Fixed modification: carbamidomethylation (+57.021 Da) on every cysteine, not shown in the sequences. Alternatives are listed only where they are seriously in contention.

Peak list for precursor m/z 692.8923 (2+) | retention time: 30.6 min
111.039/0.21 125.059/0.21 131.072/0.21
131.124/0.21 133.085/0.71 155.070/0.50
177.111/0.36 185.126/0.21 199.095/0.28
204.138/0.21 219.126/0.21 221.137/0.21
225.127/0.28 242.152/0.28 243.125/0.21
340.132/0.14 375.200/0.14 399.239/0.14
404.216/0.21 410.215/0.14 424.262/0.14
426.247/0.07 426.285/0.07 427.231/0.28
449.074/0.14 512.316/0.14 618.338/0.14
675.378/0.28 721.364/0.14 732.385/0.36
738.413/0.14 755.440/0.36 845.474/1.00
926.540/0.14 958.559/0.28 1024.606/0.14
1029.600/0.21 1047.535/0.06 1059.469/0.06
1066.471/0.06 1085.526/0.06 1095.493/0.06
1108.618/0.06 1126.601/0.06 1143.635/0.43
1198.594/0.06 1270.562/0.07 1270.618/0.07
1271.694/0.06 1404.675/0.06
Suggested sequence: IQNAILNTIAEGK, secure
Mods: none
Monoisotopic mass: 1383.7722 Da
Cleavages seen: 9 of 12
Protein match: Isocitrate dehydrogenase [NAD] catalytic subunit 5, mitochondrial (LOC101493754, A0A1S2Y9P7)
Position in protein: 323-335
Taxon: Cicer arietinum
Order taken from the database: T8-I9, A10-E11, G12-K13
Peak labels: 204.138 y2, 225.127 b2-NH3, 242.152 b2, 399.239 a4, 404.216 y4, 427.231 b4, 618.338 y6, 732.385 y7, 845.474 y8, 958.559 y9, 1029.600 y10, 1126.601 y11-NH3, 1143.635 y11, 1271.694 y12

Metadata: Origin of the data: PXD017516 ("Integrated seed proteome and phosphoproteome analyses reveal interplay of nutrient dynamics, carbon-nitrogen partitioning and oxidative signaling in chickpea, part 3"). The material is from Cicer arietinum. The proteins were cleaved with trypsin. These spectra were measured on TripleTOF 6600.